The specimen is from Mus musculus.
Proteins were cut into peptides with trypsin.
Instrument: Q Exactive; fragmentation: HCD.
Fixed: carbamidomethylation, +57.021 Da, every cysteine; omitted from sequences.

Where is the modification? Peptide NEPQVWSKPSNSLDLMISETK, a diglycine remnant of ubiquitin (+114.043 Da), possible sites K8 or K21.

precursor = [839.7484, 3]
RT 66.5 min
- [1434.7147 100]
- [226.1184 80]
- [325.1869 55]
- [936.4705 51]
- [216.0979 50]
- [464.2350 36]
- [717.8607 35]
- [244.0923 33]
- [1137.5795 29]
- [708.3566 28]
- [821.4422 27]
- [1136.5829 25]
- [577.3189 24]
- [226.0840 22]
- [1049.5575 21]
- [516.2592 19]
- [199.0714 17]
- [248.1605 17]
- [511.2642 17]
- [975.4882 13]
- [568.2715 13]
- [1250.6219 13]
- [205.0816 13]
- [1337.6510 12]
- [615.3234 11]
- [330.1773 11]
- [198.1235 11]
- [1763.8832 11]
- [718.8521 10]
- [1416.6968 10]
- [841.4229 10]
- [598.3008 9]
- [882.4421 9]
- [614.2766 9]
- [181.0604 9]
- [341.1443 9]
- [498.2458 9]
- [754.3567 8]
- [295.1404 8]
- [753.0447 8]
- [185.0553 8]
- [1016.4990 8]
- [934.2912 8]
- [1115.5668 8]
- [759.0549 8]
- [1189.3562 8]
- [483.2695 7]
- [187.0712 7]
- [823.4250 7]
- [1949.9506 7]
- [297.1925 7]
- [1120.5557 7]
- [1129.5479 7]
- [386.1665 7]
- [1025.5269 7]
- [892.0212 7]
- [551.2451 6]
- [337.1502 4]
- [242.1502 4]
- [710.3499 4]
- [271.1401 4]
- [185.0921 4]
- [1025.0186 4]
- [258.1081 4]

The modified site is K8, giving NEPQVWSK[GG]PSNSLDLMISETK. Evidence: y4 at 464.2350, y8 at 936.4705 and y13 at 1434.7147. Fits K8. Does not fit K21.

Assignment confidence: very high
What each peak is:
185.09 internal-PS
198.12 internal-PQ-CO
216.10 a2
226.08 b2-H2O
226.12 internal-PQ
244.09 b2
248.16 y2
325.19 internal-PQV
330.18 internal-SK[GG]
341.14 b3
386.17 internal-PSNS
464.24 y4
498.25 internal-WSK[GG]-H2O
511.26 internal-PQVW
516.26 internal-WSK[GG]
551.25 b5-NH3
568.27 b5
577.32 y5
598.30 internal-PQVWS
614.28 internal-PSNSLD
615.32 internal-VWSK[GG]
708.36 y6
717.86 y13(2+)
754.36 b6
821.44 y7
882.44 y15(2+)
936.47 y8
975.49 y16(2+)
1016.50 y17-NH3(2+)
1025.02 y17(2+)
1025.53 y17(2+)+i
1049.56 y9
1136.58 y10
1137.58 y19(2+)
1250.62 y11
1337.65 y12
1416.70 y13-H2O
1434.71 y13
1763.88 y15
1949.95 y16